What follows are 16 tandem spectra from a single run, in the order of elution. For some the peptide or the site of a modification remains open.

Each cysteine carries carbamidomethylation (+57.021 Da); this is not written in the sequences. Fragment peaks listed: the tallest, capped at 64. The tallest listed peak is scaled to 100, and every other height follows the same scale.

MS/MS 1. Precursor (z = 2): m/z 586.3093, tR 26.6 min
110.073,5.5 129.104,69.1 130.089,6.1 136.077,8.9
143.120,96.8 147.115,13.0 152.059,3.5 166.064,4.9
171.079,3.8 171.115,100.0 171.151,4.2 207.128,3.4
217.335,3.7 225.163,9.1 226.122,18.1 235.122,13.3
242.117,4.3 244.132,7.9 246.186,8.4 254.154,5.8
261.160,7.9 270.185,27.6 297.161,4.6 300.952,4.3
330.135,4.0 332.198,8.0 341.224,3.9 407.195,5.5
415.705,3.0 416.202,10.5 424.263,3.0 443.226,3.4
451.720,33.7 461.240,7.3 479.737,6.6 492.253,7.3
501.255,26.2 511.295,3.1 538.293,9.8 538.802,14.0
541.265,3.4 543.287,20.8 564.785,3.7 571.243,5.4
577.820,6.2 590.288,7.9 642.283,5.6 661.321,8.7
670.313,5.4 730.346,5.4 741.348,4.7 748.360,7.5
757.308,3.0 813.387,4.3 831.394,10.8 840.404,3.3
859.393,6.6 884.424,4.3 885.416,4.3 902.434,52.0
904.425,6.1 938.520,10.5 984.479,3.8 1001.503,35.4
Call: AVVAT[Dehydrated]SAEEANK, 80%; AVVATS[Dehydrated]AEEANK, 10%
The doubt is over which residue is modified.
From protein: Pyruvate kinase (pyk, A0A2R8A0K1)
Position in protein: 491-502
Assignments (first sequence): 129.104 y1-H2O | 130.089 y1-NH3 | 143.120 a2 | 147.115 y1 | 171.079 internal T[Dehydrated]S | 171.115 b2 | 242.117 internal AT[Dehydrated]S | 244.132 y2-NH3 | 254.154 internal VAT[Dehydrated] | 261.160 y2 | 270.185 b3 | 330.135 internal AEE | 332.198 y3 | 341.224 b4 | 407.195 y8-H2O^2 | 416.202 y8^2 | 424.263 b5 | 451.720 y9^2 | 461.240 y4 | 492.253 y10-H2O^2 | 501.255 y10^2 | 511.295 b6 | 590.288 y5 | 661.321 y6 | 730.346 y7-H2O | 748.360 y7 | 813.387 y8-H2O | 831.394 y8 | 884.424 y9-H2O | 902.434 y9 | 984.479 y10-NH3 | 1001.503 y10

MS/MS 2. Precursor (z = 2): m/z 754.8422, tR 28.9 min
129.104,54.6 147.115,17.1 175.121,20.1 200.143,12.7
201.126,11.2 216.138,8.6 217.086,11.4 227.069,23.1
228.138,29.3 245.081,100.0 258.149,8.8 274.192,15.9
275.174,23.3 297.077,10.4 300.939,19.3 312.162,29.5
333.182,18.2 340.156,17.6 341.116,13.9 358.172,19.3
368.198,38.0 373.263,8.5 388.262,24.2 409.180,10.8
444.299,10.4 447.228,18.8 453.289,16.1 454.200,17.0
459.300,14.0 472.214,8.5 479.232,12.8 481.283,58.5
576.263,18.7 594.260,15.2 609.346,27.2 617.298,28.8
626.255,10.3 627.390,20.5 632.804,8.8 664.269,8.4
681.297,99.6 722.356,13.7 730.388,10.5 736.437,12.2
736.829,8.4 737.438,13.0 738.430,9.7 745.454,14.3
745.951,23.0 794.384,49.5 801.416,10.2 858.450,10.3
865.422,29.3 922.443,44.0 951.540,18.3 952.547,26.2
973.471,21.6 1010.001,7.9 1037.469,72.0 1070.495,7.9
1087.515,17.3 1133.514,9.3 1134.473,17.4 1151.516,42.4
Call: EDINN[Deamidated]GAISM[Oxidation]NGEK, 99%
Modified residues: deamidation on N5 and oxidation on M10
Mass error: +15.8 ppm
From protein: Tyrosine--tRNA ligase (tyrS, A0A2R8A3N8)
Position in protein: 372-385
Assignments: 129.104 y1-H2O | 147.115 y1 | 200.143 internal IN-CO | 201.126 internal IS | 217.086 a2 | 227.069 b2-H2O | 228.138 internal IN | 245.081 b2 | 258.149 y2-H2O | 333.182 y3 | 340.156 b3-H2O | 447.228 y4 | 454.200 b4-H2O | 472.214 b4 | 576.263 y11^2 | 594.260 y5 | 617.298 y6-CH4SO | 626.255 b6-H2O | 632.804 y12^2 | 664.269 y6-NH3 | 681.297 y6 | 730.388 y7-CH4SO | 794.384 y7 | 801.416 y8-CH4SO | 865.422 y8 | 922.443 y9 | 973.471 y10-CH4SO | 1037.469 y10 | 1087.515 y11-CH4SO | 1133.514 y11-H2O | 1151.516 y11

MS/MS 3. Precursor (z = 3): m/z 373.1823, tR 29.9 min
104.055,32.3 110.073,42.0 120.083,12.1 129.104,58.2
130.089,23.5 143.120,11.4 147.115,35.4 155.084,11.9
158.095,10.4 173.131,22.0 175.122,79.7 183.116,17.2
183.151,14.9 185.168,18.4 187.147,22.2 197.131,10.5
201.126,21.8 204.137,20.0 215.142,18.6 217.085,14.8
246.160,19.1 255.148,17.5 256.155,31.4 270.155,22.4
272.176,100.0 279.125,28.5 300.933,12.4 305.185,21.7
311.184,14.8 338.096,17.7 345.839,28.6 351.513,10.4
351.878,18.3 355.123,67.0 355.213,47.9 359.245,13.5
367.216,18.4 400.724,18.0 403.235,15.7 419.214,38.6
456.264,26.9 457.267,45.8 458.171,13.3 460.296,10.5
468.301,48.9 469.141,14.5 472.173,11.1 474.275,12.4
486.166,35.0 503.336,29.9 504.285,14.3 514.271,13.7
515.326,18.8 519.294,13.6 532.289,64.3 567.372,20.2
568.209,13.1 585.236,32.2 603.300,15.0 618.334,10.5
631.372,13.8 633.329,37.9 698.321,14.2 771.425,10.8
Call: CGHMVLM[Oxidation]PR isolated at M+1, 99%
Modified residues: oxidation on M7
Assignments: 104.055 M immonium | 110.073 H immonium | 158.095 y1-NH3 | 175.122 y1 | 255.148 y2-NH3 | 272.176 y2 | 351.513 p-CH4SO^3 | 355.123 b3 | 355.213 y3-CH4SO | 419.214 y3 | 458.171 a4 | 468.301 y4-CH4SO | 486.166 b4 | 567.372 y5-CH4SO | 585.236 b5 | 631.372 y5 | 698.321 b6

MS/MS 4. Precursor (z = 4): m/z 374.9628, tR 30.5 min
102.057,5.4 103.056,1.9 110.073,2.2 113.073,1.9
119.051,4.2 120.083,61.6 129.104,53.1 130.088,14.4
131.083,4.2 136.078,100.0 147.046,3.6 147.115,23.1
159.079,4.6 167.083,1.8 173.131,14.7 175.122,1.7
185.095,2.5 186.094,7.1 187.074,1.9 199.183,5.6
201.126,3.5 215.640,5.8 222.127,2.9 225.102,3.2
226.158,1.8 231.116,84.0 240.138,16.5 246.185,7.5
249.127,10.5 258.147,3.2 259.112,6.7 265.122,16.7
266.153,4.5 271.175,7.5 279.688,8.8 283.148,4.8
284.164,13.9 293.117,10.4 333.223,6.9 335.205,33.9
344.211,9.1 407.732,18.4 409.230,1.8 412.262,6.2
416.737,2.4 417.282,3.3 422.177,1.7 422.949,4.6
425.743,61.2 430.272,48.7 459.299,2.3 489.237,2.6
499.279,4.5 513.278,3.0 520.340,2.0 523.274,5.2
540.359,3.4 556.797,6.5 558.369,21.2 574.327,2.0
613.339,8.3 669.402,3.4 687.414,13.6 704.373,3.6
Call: ASLLSHEGKN[Deamidated]NVVK, 80%; ASLLSHEGKNN[Deamidated]VVK, 10%
The doubt is over which residue is modified.
Assignments (first sequence): 102.057 E immonium | 110.073 H immonium | 129.104 y1-H2O | 130.088 y1-NH3 | 131.083 a2 | 147.115 y1 | 159.079 b2 | 173.131 y3^2 | 246.185 y2 | 409.230 y11^3 | 459.299 y4 | 513.278 y9^2 | 556.797 y10^2 | 574.327 y5 | 613.339 y11^2

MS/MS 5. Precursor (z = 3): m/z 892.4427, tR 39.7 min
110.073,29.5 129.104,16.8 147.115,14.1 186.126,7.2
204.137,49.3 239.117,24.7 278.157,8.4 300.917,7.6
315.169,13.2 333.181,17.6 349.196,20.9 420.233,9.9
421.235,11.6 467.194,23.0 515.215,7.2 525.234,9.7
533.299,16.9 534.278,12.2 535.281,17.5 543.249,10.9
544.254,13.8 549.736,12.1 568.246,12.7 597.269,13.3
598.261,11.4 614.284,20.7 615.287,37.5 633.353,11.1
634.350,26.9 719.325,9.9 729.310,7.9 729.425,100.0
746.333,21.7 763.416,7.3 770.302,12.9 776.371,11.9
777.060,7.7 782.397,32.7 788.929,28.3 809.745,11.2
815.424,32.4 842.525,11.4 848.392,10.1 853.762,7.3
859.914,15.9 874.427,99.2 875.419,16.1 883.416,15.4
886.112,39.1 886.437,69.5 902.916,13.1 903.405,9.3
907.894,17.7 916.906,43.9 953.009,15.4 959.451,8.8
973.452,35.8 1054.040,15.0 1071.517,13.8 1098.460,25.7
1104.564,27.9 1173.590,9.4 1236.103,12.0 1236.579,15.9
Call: DDVHTSDGRDPELNGSHIPVSIEGK isolated at M+1, 99%
Modified residues: none
From protein: Bifunctional protein PyrR (pyrR, A0A4R9CFH5)
Position in protein: 77-101
Assignments: 110.073 H immonium | 129.104 y1-H2O | 147.115 y1 | 186.126 y2-H2O | 204.137 y2 | 239.117 internal HT | 315.169 y3-H2O | 333.181 y3 | 467.194 b4 | 533.299 y5 | 549.736 b10^2 | 568.246 b5 | 598.261 b11^2 | 719.325 b13^2 | 729.425 y7 | 770.302 b7 | 782.397 y22^3 | 788.929 y15^2 | 815.424 y23^3 | 853.762 y24^3 | 886.112 p-H2O^3 | 886.437 p-NH3^3 | 907.894 b17-H2O^2 | 916.906 b17^2 | 953.009 y18^2 | 973.452 b18^2 | 1054.040 y20^2 | 1071.517 b20^2 | 1098.460 b10 | 1104.564 y21^2 | 1236.103 b23^2

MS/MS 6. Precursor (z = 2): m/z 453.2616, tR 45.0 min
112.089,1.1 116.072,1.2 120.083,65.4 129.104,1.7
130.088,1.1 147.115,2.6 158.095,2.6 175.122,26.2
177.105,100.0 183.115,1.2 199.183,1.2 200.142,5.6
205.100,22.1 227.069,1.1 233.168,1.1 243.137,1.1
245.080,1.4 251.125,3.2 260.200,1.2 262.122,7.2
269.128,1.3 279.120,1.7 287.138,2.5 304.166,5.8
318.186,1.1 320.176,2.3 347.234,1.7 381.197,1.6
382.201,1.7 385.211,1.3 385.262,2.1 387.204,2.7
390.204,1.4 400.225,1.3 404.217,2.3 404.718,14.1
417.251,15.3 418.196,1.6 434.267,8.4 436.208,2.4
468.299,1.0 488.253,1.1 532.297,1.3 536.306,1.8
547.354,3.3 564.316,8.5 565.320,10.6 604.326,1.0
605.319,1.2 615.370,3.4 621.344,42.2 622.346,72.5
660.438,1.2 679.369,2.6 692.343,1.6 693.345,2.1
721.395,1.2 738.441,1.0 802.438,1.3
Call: EDLISSLK isolated at M+1, 90%
Modified residues: none
From protein: UDP-N-acetylglucosamine 4-epimerase (CKN69_01945, A0A2R7ZYY4)
Position in protein: 48-55
Assignments: 129.104 y1-H2O | 130.088 y1-NH3 | 147.115 y1 | 227.069 b2-H2O | 245.080 b2 | 260.200 y2 | 347.234 y3 | 434.267 y4 | 547.354 y5 | 660.438 y6

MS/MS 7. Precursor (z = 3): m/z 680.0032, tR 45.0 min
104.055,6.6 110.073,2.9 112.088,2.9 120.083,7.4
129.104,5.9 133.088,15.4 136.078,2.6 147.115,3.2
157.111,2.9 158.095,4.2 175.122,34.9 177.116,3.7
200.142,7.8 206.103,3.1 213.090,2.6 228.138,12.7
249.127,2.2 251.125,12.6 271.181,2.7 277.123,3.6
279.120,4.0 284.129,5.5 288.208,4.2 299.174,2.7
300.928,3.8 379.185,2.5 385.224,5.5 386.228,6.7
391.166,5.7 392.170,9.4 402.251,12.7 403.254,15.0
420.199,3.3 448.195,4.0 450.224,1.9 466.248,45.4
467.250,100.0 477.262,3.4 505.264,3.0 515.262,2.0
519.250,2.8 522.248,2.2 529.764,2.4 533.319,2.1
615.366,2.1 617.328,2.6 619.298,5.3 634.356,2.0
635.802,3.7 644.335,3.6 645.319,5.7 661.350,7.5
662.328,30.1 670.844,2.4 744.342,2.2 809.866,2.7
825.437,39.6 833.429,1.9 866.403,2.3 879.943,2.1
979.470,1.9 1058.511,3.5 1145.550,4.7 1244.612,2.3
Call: MFTIYHVSPAQEEEVEK isolated at M+1, 55%
Assignments: 104.055 M immonium | 110.073 H immonium | 120.083 F immonium | 129.104 y1-H2O | 136.078 Y immonium | 147.115 y1 | 251.125 a2 | 279.120 b2 | 529.764 y9^2 | 744.342 y6-H2O | 879.943 y15^2 | 979.470 b8 | 1058.511 y9 | 1145.550 y10 | 1244.612 y11

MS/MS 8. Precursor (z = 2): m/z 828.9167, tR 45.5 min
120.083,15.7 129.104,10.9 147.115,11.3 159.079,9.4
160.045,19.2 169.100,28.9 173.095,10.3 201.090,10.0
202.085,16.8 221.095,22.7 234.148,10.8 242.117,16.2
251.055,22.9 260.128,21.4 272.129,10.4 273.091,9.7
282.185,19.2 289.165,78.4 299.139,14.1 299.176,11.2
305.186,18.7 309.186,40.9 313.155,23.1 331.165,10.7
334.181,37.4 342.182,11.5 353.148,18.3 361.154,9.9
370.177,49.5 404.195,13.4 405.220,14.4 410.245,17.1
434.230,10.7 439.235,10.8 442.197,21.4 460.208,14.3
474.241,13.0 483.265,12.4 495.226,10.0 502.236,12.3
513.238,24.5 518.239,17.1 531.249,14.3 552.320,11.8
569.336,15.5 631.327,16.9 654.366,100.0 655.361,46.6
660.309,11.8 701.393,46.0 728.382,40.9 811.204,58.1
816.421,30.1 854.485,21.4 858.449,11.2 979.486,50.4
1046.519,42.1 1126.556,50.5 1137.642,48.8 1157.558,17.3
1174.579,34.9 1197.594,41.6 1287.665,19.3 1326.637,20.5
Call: SNPAIQGMNIINN[Deamidated]NR, 98%
Modified residues: deamidation on N13
Mass error: +8.4 ppm
Assignments: 202.085 b2 | 282.185 internal PAI | 289.165 y2 | 299.139 b3 | 299.176 internal IQG | 342.182 a4 | 353.148 b4-NH3 | 370.177 b4 | 404.195 y3 | 410.245 internal PAIQ | 483.265 b5 | 518.239 y4 | 631.327 y5 | 728.382 y13^2 | 858.449 y7 | 1046.519 y9 | 1157.558 y10-NH3 | 1174.579 y10 | 1287.665 y11

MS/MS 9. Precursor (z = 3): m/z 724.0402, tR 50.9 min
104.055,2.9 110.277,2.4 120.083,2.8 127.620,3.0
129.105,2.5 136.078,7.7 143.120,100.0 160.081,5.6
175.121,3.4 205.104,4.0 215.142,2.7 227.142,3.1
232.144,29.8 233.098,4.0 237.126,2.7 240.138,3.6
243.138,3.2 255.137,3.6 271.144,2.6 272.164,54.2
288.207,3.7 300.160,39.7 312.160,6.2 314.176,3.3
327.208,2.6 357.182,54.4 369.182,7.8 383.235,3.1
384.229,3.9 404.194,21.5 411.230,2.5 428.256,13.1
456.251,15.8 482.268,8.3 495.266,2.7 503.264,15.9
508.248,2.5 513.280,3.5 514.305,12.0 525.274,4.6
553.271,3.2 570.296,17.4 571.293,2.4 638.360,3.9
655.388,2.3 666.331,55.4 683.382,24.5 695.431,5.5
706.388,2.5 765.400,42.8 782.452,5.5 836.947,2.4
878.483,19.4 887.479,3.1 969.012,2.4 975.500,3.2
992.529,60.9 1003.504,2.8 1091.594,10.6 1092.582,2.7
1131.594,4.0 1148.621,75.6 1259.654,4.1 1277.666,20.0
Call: MTYTAVN[Deamidated]QILM[Oxidation]EKDPEIR isolated at M+1, 20%; MTYTAVNQILM[Oxidation]EKDPEIR isolated at M+2, 5%; MTYTAVNQ[Deamidated]ILM[Oxidation]EKDPEIR isolated at M+1, 5%
The 1 Da shift has two readings: isotope or deamidation.
Assignments (first sequence): 104.055 M immonium | 136.078 Y immonium | 175.121 y1 | 205.104 a2 | 233.098 b2 | 288.207 y2 | 514.305 y4 | 836.947 y14^2

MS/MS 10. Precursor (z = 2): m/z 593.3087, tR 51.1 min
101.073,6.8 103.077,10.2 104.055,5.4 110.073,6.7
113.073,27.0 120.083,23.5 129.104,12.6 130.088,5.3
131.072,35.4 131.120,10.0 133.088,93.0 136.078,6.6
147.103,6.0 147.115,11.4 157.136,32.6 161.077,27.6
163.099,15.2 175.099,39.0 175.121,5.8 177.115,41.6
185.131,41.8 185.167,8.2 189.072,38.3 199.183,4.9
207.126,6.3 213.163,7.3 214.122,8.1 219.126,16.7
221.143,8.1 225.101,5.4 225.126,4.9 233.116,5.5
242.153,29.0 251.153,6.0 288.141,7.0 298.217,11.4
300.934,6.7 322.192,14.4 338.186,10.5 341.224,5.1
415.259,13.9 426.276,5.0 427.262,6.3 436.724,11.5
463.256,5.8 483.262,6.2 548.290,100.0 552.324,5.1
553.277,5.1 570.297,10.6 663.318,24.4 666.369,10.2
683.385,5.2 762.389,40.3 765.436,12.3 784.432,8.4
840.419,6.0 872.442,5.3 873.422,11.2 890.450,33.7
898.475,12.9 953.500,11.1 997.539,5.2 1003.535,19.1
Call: GMVNTISHLVD, 90%
Modified residues: none
Mass error: +14.2 ppm
From protein: Large ribosomal subunit protein uL30 (rpmD, A0A2R7ZU34)
Position in protein: 45-55
Assignments: 104.055 M immonium | 110.073 H immonium | 161.077 a2 | 189.072 b2 | 233.116 y2 | 288.141 b3 | 483.262 y4 | 570.297 y5 | 683.385 y6 | 784.432 y7 | 840.419 b8 | 898.475 y8 | 953.500 b9 | 997.539 y9

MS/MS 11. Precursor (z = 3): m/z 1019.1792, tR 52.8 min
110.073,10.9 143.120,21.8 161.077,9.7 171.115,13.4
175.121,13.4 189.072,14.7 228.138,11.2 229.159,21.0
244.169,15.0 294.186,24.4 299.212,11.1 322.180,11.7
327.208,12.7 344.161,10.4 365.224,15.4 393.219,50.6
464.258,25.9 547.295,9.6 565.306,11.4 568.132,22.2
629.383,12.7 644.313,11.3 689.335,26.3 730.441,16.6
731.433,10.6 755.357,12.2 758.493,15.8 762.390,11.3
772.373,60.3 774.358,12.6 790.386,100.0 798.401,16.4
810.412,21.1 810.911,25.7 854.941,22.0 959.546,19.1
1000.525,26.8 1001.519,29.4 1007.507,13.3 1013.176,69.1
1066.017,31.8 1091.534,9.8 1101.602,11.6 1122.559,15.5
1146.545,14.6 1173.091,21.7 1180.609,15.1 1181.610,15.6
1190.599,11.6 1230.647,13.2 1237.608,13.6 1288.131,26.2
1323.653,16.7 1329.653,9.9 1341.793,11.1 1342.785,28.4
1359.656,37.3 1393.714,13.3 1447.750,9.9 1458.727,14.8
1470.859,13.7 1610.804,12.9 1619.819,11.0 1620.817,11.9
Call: QPLAATETLGSYDIHVNVN[Ammonia-loss]GGGFTGQAGAAR, 20%; QPLAATETLGSYDIHVNVNGGGFTGQ[Ammonia-loss]AGAAR, 10%
The doubt is over which residue is modified.
Assignments (first sequence): 110.073 H immonium | 143.120 internal LG-CO | 171.115 internal LG | 175.121 y1 | 322.180 b3-NH3 | 393.219 b4-NH3 | 464.258 b5-NH3 | 565.306 b6-NH3 | 798.401 y17^2 | 854.941 y18^2 | 1013.176 p-H2O^3 | 1066.017 y22^2 | 1122.559 y23^2 | 1146.545 y13 | 1173.091 y24^2 | 1237.608 y25^2 | 1288.131 y26^2 | 1323.653 y27^2 | 1329.653 b13-H2O | 1359.656 y15 | 1458.727 y16

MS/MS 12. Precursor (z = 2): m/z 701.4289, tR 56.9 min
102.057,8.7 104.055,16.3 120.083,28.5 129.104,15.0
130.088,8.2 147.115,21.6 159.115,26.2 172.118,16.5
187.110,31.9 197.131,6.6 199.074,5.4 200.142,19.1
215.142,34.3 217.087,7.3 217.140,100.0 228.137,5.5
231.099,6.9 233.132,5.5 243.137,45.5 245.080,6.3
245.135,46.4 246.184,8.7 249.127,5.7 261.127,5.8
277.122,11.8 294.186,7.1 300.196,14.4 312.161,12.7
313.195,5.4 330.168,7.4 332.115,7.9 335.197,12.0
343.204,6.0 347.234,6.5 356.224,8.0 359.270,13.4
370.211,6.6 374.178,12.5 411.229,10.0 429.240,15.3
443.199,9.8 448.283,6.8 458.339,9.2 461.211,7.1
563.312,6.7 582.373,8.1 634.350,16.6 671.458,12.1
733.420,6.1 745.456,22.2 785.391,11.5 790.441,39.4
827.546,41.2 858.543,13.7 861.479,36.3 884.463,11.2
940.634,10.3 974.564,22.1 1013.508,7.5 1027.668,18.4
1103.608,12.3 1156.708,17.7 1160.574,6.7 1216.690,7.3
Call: MLESLGVNVVLVK isolated at M+1, 90%
Modified residues: none
Assignments: 102.057 E immonium | 104.055 M immonium | 129.104 y1-H2O | 130.088 y1-NH3 | 147.115 y1 | 217.140 a2 | 245.135 b2 | 246.184 y2 | 312.161 internal LES-H2O | 330.168 internal LES | 359.270 y3 | 370.211 internal GVNV | 374.178 b3 | 443.199 b4-H2O | 458.339 y4 | 461.211 b4 | 671.458 y6 | 827.546 y8 | 940.634 y9 | 1027.668 y10 | 1156.708 y11

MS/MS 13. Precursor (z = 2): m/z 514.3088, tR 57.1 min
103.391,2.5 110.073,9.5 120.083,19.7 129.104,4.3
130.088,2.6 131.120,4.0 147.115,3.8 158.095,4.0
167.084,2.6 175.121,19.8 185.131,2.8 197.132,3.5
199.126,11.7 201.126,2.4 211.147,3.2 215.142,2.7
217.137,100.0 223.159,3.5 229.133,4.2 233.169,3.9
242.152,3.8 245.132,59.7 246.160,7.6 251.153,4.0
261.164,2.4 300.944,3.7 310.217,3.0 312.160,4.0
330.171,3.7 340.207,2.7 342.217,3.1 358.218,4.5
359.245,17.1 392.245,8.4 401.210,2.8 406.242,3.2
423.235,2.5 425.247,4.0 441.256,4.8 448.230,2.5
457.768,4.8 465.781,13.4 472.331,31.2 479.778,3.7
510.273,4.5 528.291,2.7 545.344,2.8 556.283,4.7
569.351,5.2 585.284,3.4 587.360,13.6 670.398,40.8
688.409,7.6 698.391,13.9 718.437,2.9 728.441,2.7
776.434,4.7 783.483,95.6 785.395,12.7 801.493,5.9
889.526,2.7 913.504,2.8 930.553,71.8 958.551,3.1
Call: PFIT[Dehydrated]DILAR, 80%; PFITD[Dehydrated]ILAR, 10%
The doubt is over which residue is modified.
Assignments (first sequence): 120.083 F immonium | 158.095 y1-NH3 | 175.121 y1 | 185.131 internal LA | 197.132 internal IT[Dehydrated] | 217.137 a2 | 229.133 y2-NH3 | 233.169 internal FI-CO | 245.132 b2 | 246.160 y2 | 261.164 internal FI | 312.160 internal IT[Dehydrated]D | 340.207 b3-H2O | 342.217 y3-NH3 | 358.218 b3 | 359.245 y3 | 392.245 y7^2 | 425.247 internal IT[Dehydrated]DI | 441.256 b4 | 465.781 y8^2 | 472.331 y4 | 528.291 a5 | 556.283 b5 | 569.351 y5-H2O | 587.360 y5 | 670.398 y6 | 783.483 y7 | 930.553 y8

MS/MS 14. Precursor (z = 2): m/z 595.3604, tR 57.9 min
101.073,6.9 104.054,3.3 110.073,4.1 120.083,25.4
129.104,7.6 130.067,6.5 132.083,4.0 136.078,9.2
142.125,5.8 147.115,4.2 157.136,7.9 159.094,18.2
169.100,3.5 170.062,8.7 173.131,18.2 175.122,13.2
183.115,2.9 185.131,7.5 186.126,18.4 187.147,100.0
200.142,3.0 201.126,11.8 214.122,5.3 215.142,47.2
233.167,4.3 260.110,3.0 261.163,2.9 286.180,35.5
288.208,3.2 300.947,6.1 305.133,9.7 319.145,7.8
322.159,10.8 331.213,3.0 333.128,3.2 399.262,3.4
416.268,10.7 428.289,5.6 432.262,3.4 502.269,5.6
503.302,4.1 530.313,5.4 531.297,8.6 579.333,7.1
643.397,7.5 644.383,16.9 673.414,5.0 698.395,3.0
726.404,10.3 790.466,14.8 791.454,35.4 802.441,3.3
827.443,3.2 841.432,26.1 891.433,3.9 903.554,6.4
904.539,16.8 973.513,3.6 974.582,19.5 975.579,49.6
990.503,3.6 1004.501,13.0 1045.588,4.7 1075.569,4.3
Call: TIALFIN[Deamidated]QIR, 90%; TIAIFIN[Deamidated]QIR, 10%
The I/L forms fit the peaks equally well.
Modified residues: deamidation on N7
Mass error: +16.5 ppm
Assignments (first sequence): 101.073 Q immonium | 120.083 F immonium | 157.136 internal IA-CO | 175.122 y1 | 185.131 internal IA | 187.147 a2 | 215.142 b2 | 233.167 internal LF-CO | 261.163 internal LF | 286.180 b3 | 288.208 y2 | 399.262 b4 | 416.268 y3 | 531.297 y4 | 644.383 y5 | 791.454 y6 | 904.539 y7 | 975.579 y8

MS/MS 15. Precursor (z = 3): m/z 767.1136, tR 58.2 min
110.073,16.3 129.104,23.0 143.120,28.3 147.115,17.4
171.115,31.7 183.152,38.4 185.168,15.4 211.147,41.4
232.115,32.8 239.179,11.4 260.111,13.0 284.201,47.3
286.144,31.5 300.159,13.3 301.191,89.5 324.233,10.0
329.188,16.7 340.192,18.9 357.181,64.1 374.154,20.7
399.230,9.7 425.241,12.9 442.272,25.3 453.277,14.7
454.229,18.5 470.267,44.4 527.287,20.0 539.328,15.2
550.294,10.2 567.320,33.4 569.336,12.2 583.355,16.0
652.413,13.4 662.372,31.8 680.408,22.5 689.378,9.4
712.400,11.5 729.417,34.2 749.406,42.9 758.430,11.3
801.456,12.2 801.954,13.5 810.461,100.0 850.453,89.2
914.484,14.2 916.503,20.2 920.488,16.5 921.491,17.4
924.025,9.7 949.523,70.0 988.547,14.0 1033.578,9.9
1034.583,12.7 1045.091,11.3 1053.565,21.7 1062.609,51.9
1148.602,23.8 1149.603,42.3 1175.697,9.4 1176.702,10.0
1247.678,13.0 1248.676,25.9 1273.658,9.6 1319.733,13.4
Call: LPLENIPVGTVIHNIEMKPGK, 99%
Modified residues: none
Mass error: +18.2 ppm
Assignments: 110.073 H immonium | 129.104 y1-H2O | 147.115 y1 | 183.152 a2 | 211.147 b2 | 301.191 y3 | 324.233 b3 | 340.192 internal PLE | 357.181 internal LEN | 453.277 b4 | 470.267 internal LENI | 527.287 y9^2 | 539.328 a5 | 550.294 b5-NH3 | 567.320 b5 | 652.413 a6 | 680.408 b6 | 689.378 y6 | 712.400 y13^2 | 729.417 y20^3 | 801.456 y15-H2O^2 | 801.954 y15-NH3^2 | 810.461 y15^2 | 916.503 y8 | 924.025 y17^2 | 988.547 y18^2 | 1045.091 y19^2 | 1053.565 y9

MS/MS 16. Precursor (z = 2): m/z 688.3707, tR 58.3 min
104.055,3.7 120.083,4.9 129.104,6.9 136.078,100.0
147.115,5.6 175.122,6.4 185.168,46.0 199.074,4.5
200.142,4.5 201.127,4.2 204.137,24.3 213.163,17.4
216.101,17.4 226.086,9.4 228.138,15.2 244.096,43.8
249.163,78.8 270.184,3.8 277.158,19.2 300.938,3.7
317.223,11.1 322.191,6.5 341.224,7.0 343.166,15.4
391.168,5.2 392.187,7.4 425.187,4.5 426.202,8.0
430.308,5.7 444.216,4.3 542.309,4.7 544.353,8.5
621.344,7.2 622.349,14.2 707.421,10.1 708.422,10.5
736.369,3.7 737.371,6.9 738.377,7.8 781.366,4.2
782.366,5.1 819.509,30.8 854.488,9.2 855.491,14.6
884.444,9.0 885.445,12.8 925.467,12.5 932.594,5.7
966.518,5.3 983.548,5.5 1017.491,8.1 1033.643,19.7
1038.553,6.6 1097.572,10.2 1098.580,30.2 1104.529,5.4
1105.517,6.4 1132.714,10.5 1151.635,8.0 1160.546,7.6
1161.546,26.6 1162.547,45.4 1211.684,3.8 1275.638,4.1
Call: YLDQFYNLLGK isolated at M+2, 95%
Modified residues: none
Assignments: 120.083 F immonium | 129.104 y1-H2O | 136.078 Y immonium | 147.115 y1 | 204.137 y2 | 249.163 a2 | 277.158 b2 | 317.223 y3 | 341.224 internal NLL | 391.168 internal DQF | 392.187 b3 | 425.187 internal FYN | 430.308 y4 | 544.353 y5 | 707.421 y6 | 708.422 y6 M+1 | 854.488 y7 | 855.491 y7 M+1 | 1097.572 y9 | 1098.580 y9 M+1

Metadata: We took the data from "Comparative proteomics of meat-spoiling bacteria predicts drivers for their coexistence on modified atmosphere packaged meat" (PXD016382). Recorded for this sample: material: bacterial cells; medium: meat simulation medium; time: exponential growth phase. Cleaved with trypsin. Instrument = Q Exactive HF-X; fragmentation = HCD.